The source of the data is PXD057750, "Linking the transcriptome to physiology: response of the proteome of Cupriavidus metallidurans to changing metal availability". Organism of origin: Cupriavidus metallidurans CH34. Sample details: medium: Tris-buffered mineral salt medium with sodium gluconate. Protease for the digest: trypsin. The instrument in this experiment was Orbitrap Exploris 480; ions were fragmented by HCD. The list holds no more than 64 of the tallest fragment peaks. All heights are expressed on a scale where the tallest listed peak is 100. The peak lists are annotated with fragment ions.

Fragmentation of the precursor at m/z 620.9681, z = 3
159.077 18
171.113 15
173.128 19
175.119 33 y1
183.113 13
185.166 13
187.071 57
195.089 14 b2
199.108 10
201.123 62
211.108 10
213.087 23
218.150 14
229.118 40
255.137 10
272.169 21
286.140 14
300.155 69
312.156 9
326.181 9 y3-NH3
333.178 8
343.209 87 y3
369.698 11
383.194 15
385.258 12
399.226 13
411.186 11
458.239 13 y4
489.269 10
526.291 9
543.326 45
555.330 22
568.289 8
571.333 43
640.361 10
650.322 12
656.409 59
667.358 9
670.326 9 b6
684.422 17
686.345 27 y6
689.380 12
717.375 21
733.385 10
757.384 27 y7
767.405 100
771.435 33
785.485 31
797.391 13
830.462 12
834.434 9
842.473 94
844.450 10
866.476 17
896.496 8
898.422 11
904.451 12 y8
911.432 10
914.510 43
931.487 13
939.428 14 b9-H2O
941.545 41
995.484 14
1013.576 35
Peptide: GHNFTLN(deam)ATFADIDPAR [0.80]; or GHN(deam)FTLNATFADIDPAR [0.15]
These differ only in where the modification sits.
Taxon: Cupriavidus metallidurans